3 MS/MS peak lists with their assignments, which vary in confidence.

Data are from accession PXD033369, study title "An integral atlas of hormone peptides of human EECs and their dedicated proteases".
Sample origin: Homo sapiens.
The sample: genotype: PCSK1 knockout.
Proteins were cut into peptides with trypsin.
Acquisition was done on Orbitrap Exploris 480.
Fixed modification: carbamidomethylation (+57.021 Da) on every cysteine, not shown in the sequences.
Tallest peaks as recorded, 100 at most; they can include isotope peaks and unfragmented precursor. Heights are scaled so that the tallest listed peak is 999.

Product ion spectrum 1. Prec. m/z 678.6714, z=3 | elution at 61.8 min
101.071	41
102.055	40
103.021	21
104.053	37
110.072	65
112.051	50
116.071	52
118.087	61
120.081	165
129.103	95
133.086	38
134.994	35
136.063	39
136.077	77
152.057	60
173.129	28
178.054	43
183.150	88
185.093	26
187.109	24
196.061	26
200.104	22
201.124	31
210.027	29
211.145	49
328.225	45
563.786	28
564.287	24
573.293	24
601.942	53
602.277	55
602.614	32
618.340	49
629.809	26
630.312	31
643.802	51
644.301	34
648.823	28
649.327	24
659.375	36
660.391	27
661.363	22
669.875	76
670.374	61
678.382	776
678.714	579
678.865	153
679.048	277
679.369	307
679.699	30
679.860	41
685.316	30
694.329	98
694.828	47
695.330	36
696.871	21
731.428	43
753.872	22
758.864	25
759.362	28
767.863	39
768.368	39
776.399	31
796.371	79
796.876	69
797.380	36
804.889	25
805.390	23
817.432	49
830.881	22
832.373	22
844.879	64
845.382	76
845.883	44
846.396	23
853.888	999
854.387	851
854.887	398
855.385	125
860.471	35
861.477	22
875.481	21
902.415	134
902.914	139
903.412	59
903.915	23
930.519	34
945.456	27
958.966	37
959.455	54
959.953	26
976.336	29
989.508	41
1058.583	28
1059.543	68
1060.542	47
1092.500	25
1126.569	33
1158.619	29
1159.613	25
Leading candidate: RYNLAIEEHCTFGDPIV
Probability correct: 0.99
Alternative assignments: none in contention
Elemental formula: C90H136N24O28S; Mass error: +12.1 ppm; Protein match: Cathepsin Z (CTSZ, Q9UBR2); Location: 287-303; Peptide ends: one end was not made by the enzyme
Annotation: b14++ = 853.89, b14++ isotope = 854.39, b14++ 2nd isotope = 854.89, immonium F = 120.08, b15++ isotope = 902.91, b15++ = 902.42, b14++ 3rd isotope = 855.39, b11++ = 694.33, int. PI-CO = 183.15, b13++ = 796.37, immonium Y = 136.08, b14-NH3++ = 845.38, b13++ isotope = 796.88, immonium H = 110.07, b14-H2O++ = 844.88, y1+ = 118.09, b15++ 2nd isotope = 903.41, b10++ = 643.80, b5+ = 618.34, int. PI = 211.15, b11++ isotope = 694.83, y3+ = 328.23, b14-NH3++ isotope = 845.88, b6+ = 731.43, b8+ = 989.51, immonium E = 102.06, b12++ = 767.86, b12++ isotope = 768.37, b16++ = 958.97, b13++ 2nd isotope = 797.38, b11++ 2nd isotope = 695.33, b7+ = 860.47, b10++ isotope = 644.30, b9+ = 1126.57, b11-H2O++ = 685.32, b9++ = 563.79, b12-H2O++ isotope = 759.36, b12-H2O++ = 758.86, b9++ isotope = 564.29, b15++ 3rd isotope = 903.92, b7+ isotope = 861.48

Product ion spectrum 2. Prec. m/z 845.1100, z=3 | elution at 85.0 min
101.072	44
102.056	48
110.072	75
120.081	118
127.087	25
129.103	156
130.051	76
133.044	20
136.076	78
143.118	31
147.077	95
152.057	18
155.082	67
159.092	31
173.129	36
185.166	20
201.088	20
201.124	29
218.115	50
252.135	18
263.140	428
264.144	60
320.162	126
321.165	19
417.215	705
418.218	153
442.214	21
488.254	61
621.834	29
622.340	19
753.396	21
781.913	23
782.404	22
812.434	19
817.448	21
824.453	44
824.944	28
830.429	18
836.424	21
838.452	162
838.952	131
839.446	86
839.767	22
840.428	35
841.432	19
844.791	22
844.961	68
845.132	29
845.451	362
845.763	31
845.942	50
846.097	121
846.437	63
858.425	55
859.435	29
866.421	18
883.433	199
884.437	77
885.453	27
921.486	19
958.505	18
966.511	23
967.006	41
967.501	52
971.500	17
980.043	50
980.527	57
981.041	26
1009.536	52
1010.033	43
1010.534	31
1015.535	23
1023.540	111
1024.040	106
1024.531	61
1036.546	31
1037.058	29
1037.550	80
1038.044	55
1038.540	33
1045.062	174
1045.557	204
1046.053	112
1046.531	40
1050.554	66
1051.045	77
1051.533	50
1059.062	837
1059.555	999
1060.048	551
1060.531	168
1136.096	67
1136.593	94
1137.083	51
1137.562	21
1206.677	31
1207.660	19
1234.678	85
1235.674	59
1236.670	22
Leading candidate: [Carbamyl]-DVSRPAVDPAANRLGLPCLAPGPF
Probability correct: 0.45
Alternative assignments: another sequence or form, 0.55
Annotation: b20++ isotope = 1059.56, b20++ = 1059.06, y4+ = 417.22, b20++ 2nd isotope = 1060.05, y2+ = 263.14, b8+ = 883.43, b16++ = 838.45, y4+ isotope = 418.22, b16++ isotope = 838.95, y3+ = 320.16, immonium F = 120.08, b19++ = 1023.54, b19++ isotope = 1024.04, b22++ isotope = 1136.59, b16++ 2nd isotope = 839.45, b8+ isotope = 884.44, int. PG = 155.08, b22++ = 1136.10, b20-NH3++ = 1050.55, y5+ = 488.25, y2+ isotope = 264.14, y8+ = 858.43, b18++ isotope = 967.50, b10+ = 1051.53, b18++ = 967.01, y8+ isotope = 859.44, int. PG-CO = 127.09, b15++ = 781.91, y16-NH3++ = 817.45, b14++ = 753.40, b8++ = 442.21, immonium C(cam) = 133.04, y3+ isotope = 321.17, int. PGP = 252.14, b8-NH3+ = 866.42, y9+ = 971.50

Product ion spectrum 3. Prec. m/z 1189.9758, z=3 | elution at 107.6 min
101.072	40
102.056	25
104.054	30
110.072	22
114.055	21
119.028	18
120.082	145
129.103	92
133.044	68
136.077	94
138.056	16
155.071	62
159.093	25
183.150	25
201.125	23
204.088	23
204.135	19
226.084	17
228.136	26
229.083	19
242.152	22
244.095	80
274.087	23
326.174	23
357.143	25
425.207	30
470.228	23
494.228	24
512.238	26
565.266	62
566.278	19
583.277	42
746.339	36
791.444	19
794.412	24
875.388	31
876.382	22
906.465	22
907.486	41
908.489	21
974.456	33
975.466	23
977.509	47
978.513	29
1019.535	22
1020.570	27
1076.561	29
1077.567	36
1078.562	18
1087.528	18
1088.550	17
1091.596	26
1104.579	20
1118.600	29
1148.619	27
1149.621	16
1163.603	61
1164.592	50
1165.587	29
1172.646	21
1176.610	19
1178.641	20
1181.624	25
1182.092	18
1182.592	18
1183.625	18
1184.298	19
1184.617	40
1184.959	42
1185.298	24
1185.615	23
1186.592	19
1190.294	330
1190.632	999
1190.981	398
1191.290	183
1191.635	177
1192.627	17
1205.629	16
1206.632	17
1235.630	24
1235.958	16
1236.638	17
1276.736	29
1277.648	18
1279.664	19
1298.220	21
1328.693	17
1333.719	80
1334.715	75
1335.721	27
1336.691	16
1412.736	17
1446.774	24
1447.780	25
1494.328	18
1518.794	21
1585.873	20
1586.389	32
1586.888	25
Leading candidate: LPEDPLLSGLLDSPALKACLDTAVENMPSLKMK selected as M+1
Probability correct: 0.50
Alternative assignments: another sequence or form, 0.50
Annotation: y1-H2O+ = 129.10, immonium C(cam) = 133.04, b18-NH3++ = 907.49, immonium M = 104.05, y30+++ = 1076.56, b14+ = 1447.78, immonium E = 102.06, a2+ = 183.15, b15+ = 1518.79, y10+ = 1176.61, p-H2O+++ = 1183.63